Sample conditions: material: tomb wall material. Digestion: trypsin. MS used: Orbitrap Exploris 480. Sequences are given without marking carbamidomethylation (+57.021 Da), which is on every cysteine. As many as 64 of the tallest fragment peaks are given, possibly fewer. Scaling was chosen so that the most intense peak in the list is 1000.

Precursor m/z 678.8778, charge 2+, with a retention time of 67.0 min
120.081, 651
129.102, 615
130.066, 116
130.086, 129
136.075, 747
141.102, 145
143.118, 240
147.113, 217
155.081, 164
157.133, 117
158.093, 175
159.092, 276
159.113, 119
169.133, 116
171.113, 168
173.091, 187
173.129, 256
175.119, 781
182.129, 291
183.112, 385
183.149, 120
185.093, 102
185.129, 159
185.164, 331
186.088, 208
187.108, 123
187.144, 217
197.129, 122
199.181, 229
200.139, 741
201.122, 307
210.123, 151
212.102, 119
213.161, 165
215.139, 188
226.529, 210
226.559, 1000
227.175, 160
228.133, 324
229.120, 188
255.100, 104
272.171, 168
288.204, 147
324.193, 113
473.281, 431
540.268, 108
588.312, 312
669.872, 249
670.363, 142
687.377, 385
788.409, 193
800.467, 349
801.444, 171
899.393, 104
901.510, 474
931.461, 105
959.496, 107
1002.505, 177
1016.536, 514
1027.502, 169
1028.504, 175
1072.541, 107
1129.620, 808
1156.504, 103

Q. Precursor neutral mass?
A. A neutral mass of 1355.741 Da follows from (m/z − 1.00728) × 2.

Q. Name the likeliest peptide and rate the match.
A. QVLDTLVDAGVAR 99%

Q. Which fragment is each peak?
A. y1-NH3 (158.093), y1 (175.119), a2 (200.139), b2-H2O (210.123), b2 (228.133), b3-NH3 (324.193), y5 (473.281), b5-NH3 (540.268), y6 (588.312), parent-H2O^2 (669.872), parent-NH3^2 (670.363), y7 (687.377), y8 (800.467), y9 (901.510), y10 (1016.536), y11 (1129.620)

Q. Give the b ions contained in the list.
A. b2.

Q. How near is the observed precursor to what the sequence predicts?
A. The calculated m/z equals 678.8777; accordingly, the error equals +0.1 ppm.

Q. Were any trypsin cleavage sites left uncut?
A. None present.

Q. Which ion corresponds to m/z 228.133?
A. Identity of m/z 228.133: b2 - the first 2 residues (QV), charge 1+.